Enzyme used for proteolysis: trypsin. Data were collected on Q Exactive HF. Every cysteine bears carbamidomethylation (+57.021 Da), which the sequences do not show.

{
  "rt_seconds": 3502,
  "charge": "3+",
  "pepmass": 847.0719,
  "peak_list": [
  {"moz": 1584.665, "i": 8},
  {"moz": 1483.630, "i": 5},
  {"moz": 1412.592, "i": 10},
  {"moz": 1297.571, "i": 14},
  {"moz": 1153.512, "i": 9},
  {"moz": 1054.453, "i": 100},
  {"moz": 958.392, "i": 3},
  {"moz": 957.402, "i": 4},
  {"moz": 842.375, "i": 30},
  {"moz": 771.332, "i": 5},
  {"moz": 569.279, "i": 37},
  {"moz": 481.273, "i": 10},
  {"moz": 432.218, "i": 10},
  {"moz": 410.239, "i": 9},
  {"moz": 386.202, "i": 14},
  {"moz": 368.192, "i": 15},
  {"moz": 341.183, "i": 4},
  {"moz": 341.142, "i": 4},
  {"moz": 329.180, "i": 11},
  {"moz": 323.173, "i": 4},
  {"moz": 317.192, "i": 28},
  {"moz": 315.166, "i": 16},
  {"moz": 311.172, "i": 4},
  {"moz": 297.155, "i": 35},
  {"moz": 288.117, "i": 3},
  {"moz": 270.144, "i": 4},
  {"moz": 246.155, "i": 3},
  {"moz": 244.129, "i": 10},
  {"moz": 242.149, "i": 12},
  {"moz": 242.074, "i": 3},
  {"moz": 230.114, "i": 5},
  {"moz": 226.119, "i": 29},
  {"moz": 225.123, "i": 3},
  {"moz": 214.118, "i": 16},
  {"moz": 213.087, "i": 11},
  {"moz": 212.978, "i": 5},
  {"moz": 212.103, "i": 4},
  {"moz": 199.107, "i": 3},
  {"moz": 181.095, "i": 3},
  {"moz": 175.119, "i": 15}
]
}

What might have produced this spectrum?
#1 AAATALQSLQTADGSVPDASDHDAAR: firm

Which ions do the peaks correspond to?
1054.45 is y10+, 569.28 is y5+, 297.16 is b4-H2O+, 842.38 is y8+, 226.12 is internal AAT-H2O, 317.19 is y3+, 315.17 is b4+, 214.12 is b3+, 368.19 is b5-H2O+, 175.12 is y1+, 386.20 is b5+, 1297.57 is y13+, 242.15 is internal LQ, 213.09 is internal PD, 329.18 is internal LQS, 1412.59 is y14+, 244.13 is internal AAT, 481.27 is b6-H2O+, 432.22 is y4+, 1153.51 is y11+, 1584.67 is y16+, 230.11 is internal QT, 771.33 is y7+, 1483.63 is y15+, 311.17 is internal LQS-H2O, 212.10 is internal QT-H2O, 957.40 is y9+, 341.18 is internal GSVP, 288.12 is internal TAD, 246.16 is y2+